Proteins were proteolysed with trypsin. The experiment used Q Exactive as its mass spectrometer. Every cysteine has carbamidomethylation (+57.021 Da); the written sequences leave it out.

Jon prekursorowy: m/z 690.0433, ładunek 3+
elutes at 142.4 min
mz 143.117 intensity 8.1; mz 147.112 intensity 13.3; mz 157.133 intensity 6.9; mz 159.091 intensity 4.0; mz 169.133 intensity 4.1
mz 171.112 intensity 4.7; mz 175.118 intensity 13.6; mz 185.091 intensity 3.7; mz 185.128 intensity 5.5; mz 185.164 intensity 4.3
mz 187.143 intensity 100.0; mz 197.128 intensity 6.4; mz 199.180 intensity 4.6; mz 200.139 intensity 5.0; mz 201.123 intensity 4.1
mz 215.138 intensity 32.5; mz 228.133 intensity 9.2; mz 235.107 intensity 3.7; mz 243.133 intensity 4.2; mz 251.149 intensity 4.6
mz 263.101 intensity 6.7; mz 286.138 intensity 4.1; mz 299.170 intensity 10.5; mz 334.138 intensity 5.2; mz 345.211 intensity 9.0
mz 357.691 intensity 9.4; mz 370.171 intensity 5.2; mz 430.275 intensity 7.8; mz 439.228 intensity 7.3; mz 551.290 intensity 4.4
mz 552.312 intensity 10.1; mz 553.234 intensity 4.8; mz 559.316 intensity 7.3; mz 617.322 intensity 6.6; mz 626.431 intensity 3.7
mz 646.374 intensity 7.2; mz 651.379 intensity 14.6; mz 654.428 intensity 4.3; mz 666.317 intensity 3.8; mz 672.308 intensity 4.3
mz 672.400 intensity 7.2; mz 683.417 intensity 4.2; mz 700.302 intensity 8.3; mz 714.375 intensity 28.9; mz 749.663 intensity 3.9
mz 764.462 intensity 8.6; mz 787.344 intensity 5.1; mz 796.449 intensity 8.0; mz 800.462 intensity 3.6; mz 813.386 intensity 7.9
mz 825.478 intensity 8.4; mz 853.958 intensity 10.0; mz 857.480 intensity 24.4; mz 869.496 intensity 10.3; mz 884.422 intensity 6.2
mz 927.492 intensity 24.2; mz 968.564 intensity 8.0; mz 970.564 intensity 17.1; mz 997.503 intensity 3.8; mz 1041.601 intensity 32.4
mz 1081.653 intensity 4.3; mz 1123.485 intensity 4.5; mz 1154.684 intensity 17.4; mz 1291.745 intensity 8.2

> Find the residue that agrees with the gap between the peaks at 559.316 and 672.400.
Peak-to-peak difference 113.084; matches leucine or isoleucine (L/I), residue mass 113.084.

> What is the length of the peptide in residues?
Peptide length = 20 residues.

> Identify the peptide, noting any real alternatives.
1. TLFDAASAHLALGQLELAAR (prob. 0.99)

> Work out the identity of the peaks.
mz,ion
143.117,LG-CO internal
171.112,LG internal
175.118,y1
187.143,a2
197.128,b2-H2O
215.138,b2
235.107,FD-CO internal
243.133,LE internal
251.149,HL internal
263.101,FD internal
299.170,LGQ internal
334.138,FDA internal
430.275,y4
559.316,y5
646.374,y12^2
672.400,y6
796.449,y16^2
800.462,y7
853.958,y17^2
857.480,y8
927.492,y18^2
970.564,y9
1041.601,y10
1154.684,y11
1291.745,y12
Apparently also in the isolation window: ALQGSFYEGDAYIVLYTR (3+), giving b2 185.128, y3 439.228, y4 552.312, y5 651.379, y6 764.462